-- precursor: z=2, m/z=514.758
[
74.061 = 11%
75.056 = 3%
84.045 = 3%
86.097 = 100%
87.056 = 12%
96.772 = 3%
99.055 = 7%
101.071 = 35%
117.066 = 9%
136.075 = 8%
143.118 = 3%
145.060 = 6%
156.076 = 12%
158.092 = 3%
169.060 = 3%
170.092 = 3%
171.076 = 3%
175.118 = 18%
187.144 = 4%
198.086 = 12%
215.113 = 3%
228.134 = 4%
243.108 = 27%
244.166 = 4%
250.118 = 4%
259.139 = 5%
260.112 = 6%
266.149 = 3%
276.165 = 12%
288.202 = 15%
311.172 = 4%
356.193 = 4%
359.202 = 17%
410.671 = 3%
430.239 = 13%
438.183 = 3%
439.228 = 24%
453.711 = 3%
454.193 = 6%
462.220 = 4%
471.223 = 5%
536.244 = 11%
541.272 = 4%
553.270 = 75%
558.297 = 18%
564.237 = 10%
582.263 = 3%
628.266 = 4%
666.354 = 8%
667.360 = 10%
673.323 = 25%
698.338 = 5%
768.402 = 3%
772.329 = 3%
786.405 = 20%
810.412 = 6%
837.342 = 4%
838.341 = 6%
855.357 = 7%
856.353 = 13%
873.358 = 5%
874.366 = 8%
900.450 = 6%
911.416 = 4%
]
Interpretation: [Carbamidomethyl]-ANIDQAPSR [medium, 70%] or [Carbamidomethyl]-ANLDQAPSR [very low, 20%]
The I/L forms fit the peaks equally well.
Assignments (top candidate): 84.05: imm. Q-NH3, 86.10: imm. L/I, 87.06: imm. N, 101.07: a1, 158.09: y1-NH3, 175.12: y1, 215.11: a2, 228.13: int(NI), 243.11: b2, 356.19: b3, 359.20: y3, 430.24: y4, 454.19: b4-NH3, 471.22: b4, 541.27: y5-NH3, 558.30: y5, 673.32: y6, 768.40: y7-H2O, 786.41: y7, 900.45: y8

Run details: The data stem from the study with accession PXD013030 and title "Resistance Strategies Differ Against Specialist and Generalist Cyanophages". Sample conditions: organism: Synechococcus; treatment: cyanophage infection. enzyme=trypsin. Instrument and fragmentation method: Q Exactive, HCD.